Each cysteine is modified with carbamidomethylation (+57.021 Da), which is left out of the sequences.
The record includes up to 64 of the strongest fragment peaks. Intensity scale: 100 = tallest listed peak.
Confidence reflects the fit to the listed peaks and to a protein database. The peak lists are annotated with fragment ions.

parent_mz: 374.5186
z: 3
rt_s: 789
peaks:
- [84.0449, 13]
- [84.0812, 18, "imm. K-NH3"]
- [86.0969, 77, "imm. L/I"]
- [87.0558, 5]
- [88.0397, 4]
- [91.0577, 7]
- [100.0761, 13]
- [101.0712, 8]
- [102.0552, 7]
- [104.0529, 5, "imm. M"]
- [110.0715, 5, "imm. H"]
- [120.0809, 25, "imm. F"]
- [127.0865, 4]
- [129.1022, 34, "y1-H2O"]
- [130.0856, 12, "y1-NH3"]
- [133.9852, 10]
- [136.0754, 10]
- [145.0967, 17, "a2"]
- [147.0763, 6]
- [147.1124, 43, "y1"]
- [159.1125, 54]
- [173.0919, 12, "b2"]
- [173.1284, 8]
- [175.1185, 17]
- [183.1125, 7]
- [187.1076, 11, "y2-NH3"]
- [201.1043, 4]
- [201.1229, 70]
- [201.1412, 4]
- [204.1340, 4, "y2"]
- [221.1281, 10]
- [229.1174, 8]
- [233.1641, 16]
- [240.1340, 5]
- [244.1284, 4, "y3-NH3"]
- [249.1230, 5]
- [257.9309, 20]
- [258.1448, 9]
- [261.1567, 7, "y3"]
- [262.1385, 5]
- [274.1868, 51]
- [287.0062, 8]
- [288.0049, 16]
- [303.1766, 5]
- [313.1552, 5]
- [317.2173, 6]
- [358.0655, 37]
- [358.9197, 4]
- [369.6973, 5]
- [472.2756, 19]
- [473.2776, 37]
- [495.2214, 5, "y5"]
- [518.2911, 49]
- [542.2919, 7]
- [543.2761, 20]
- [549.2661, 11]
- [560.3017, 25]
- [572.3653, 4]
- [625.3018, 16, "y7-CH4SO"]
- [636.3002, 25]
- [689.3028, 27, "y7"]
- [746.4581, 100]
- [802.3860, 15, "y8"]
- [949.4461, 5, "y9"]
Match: ATFIGHSM[Oxidation]GGK - 99%
Modified residues: oxidation on M8
Formula: C48H76N14O15S
Mass error: +0.4 ppm
Share of listed intensity explained: 31%
Residues whose order the peaks leave open: A1-T2, G5-H6, S7-M8

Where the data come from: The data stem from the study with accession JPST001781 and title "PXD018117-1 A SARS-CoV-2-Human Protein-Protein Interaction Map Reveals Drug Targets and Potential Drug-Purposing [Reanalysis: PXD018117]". Proteins were digested with trypsin. The spectra were recorded on Q Exactive Plus.